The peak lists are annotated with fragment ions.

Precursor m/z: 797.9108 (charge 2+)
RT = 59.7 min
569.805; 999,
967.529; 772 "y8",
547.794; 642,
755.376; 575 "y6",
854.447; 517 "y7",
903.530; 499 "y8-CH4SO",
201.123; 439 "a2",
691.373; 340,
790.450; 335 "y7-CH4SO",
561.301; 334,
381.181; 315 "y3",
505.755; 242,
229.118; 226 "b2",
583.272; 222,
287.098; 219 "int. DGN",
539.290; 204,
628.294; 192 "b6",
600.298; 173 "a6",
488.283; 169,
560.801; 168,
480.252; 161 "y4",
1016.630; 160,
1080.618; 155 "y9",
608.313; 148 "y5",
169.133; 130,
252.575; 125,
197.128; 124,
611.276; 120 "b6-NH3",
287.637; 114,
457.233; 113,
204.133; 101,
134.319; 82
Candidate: VEDGNILVFQVSM[Oxidation]K
ID confidence: 99%
Modifications: oxidation on M13; Monoisotopic mass: 1593.8072 Da; Mass error: -0.1 ppm; Cleavages seen: 8 of 13; Taxon: Saccharomyces cerevisiae; Neutral mass: 1593.807 Da

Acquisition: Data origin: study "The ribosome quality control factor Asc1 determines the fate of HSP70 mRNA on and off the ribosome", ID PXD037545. Sample organism: Saccharomyces cerevisiae. The digest was prepared with trypsin. Which instrument? Orbitrap Fusion.